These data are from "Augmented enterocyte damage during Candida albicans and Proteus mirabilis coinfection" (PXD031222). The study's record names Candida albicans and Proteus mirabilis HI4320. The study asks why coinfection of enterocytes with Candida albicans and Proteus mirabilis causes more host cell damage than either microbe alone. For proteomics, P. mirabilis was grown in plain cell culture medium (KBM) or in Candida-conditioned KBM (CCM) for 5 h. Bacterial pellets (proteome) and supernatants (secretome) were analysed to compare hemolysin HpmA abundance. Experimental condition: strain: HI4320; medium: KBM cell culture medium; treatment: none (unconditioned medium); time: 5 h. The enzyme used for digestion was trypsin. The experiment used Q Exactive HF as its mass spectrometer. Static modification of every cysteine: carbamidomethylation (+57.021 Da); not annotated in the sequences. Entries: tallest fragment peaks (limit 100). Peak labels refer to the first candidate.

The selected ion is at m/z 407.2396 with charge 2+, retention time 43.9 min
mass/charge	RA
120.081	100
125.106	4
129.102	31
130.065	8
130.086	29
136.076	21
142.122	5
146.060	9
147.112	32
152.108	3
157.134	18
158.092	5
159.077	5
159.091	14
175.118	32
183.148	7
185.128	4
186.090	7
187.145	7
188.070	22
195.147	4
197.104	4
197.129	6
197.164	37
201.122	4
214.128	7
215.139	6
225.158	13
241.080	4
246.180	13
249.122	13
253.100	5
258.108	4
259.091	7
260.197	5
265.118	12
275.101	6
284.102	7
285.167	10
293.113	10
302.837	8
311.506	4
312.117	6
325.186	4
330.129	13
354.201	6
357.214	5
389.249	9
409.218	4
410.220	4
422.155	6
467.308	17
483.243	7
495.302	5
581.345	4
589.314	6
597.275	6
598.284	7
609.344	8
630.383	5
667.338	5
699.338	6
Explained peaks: 129.102 is y1-H2O+ | 130.086 is y1-NH3+ | 147.112 is y1+ | 197.164 is a2+ | 225.158 is b2+ | 260.197 is y2+ | 354.201 is b3+ | 483.243 is b4+ | 589.314 is y5+
Putative IDs: {"[+26.0157]-VVEEAIK": "good"}
Modified residues: an acetaldehyde adduct on the N-terminus; Matched intensity: 24%; Bond coverage: 5 of 6; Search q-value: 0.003; From protein: Pyruvate dehydrogenase E1 component (aceE, B4F0Y8)